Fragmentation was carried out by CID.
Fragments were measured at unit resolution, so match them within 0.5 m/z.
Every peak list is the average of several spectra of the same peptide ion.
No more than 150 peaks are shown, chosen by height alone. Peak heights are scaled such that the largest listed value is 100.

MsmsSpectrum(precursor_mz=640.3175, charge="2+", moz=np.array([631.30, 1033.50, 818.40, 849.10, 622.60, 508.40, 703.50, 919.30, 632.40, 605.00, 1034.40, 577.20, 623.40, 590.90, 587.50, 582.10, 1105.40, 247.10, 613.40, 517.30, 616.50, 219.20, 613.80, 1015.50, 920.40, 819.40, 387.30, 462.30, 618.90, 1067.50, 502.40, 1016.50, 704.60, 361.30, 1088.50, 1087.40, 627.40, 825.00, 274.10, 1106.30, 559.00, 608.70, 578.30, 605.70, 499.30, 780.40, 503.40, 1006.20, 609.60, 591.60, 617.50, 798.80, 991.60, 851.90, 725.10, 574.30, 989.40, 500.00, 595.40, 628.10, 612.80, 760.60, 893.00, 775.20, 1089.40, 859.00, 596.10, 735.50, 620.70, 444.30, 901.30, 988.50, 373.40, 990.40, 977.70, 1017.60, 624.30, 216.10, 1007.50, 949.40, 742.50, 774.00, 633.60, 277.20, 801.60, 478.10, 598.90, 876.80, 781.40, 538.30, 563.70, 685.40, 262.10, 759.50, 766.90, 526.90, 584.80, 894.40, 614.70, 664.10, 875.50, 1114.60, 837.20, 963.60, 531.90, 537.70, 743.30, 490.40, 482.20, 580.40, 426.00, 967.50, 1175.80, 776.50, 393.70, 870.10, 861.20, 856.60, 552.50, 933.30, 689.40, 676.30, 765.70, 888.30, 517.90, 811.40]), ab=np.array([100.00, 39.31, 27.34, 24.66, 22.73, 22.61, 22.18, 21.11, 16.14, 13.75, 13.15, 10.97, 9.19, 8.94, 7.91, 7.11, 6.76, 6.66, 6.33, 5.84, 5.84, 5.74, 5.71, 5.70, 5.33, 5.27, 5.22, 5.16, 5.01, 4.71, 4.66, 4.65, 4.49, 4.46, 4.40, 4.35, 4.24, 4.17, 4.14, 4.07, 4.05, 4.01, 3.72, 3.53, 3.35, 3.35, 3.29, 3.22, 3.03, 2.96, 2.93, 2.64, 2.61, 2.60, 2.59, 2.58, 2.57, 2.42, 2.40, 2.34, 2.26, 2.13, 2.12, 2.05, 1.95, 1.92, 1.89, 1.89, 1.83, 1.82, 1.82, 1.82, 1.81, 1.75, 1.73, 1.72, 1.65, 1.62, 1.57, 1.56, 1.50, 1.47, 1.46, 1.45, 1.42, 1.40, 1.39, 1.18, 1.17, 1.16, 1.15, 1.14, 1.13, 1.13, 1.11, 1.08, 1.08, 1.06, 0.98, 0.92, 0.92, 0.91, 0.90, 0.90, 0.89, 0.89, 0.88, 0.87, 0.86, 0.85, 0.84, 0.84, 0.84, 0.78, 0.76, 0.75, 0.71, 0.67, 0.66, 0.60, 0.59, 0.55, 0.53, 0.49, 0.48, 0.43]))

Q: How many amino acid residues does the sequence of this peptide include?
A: Residue count: 11.

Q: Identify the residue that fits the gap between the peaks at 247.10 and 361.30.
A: Gap of 114.20 observed, consistent with residue mass 114.04 for asparagine (N).

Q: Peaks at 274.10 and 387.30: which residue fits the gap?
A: Subtraction gives 113.20, which matches the residue mass of leucine or isoleucine (L/I) (113.08).

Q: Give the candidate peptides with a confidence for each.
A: VFNTDSNDLVR (99%)

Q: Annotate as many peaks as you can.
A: 631.30 precursor-H2O^2+, 1033.50 y9, 818.40 y7, 508.40 y9-H2O^2+, 703.50 y6, 919.30 y8, 1034.40 y9 isotope, 577.20 b5, 590.90 y10^2+, 1105.40 b10, 247.10 b2, 219.20 a2, 1015.50 y9-H2O, 920.40 y8 isotope, 819.40 y7 isotope, 387.30 y3, 462.30 b4, 502.40 y4, 704.60 y6 isotope, 361.30 b3, 1088.50 b10-NH3, 1087.40 b10-H2O, 274.10 y2, 1106.30 b10 isotope, 578.30 b5 isotope, 989.40 b9-NH3, 1089.40 b10-NH3 isotope, 990.40 b9-NH3 isotope